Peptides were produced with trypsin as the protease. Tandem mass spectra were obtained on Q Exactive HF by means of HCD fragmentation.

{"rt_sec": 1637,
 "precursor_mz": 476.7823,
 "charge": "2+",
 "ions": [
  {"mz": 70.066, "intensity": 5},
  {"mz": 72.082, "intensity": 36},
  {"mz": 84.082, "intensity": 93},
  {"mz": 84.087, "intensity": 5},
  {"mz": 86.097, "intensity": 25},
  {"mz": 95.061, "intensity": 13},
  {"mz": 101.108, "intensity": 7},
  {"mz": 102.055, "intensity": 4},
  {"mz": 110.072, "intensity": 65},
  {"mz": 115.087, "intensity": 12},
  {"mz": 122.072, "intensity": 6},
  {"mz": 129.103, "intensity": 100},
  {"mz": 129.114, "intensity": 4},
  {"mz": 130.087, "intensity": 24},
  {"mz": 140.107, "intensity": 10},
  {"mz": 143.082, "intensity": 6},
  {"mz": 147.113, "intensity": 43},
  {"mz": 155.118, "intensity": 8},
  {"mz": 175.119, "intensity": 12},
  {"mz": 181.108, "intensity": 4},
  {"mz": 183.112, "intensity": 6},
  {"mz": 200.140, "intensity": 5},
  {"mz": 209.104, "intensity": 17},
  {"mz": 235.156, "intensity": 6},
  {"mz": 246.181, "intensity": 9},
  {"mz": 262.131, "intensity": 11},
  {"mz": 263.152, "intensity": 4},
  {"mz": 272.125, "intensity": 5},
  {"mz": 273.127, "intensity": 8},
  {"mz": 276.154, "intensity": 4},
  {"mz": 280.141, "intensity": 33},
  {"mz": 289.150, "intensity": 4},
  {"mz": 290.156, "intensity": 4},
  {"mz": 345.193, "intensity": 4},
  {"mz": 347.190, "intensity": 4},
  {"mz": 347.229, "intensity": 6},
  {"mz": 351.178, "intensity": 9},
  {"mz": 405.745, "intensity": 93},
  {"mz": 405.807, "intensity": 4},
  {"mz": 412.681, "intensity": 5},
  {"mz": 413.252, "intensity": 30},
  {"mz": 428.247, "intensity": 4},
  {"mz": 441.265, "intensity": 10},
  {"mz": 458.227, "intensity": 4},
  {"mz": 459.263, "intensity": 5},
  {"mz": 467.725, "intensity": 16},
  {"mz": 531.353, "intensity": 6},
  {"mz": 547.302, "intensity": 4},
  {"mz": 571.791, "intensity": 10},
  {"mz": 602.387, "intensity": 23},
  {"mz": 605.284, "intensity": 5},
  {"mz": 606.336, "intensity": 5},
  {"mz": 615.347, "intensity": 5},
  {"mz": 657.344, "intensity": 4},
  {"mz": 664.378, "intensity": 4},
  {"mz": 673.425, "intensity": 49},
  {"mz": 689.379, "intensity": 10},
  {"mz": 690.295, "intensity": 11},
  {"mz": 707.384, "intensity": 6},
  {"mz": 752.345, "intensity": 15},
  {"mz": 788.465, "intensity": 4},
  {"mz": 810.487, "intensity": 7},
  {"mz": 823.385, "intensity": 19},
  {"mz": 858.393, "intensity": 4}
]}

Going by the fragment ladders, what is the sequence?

Precursor record: m/z 476.7823 | charge 2+ | neutral mass 951.550 Da.

y series, read from the C-terminus, starting from water plus a proton (19.018):
y1 147.113: +128.095 = K
y2 246.181: +99.068 = V
y3 347.229: +101.048 = T
y 531.353: +184.124 = a gap that could be A + L/I
y 602.387: +71.034 = A
y 673.425: +71.038 = A
y 810.487: +137.062 = H
Between the last y ion and the whole peptide (MH+): 142.07 = a gap consistent with A + A

b ladder, read from the N-terminal end, beginning with a proton (1.007):
b2 143.082: +142.075 = a gap consistent with A + A
b3 280.141: +137.059 = H
b4 351.178: +71.037 = A
b6 606.336: +255.158 = a gap that could be R + V
b7 707.384: +101.048 = T
Step from the last b ion to MH+ less water: 227.16 = a gap that could be K + V

These singly charged ions give only part of the sequence: [gap 142.075]HAA[gap 184.124]TVK.

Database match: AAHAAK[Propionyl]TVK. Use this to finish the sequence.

AA weighs 142.074, for the gap of 142.075.
K[Propionyl] weighs 184.121, for the gap of 184.124.
Calculated mass 951.550 Da; observed 951.550 Da.

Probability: 90%
Fragment annotation: imm(V) (72.08), imm(K-NH3) (84.08), imm(K) (101.11), imm(H) (110.07), a2 (115.09), y1-H2O (129.10), y1-NH3 (130.09), b2 (143.08), y1 (147.11), internal-AH-CO (181.11), internal-AH (209.10), y2 (246.18), b3-H2O (262.13), b3 (280.14), b7-H2O²⁺ (345.19), y3 (347.23), b4 (351.18), y7²⁺ (405.75), y8²⁺ (441.27), y4 (531.35), y5 (602.39), b6 (606.34), y6 (673.43), b7-H2O (689.38), b7 (707.38), y7 (810.49)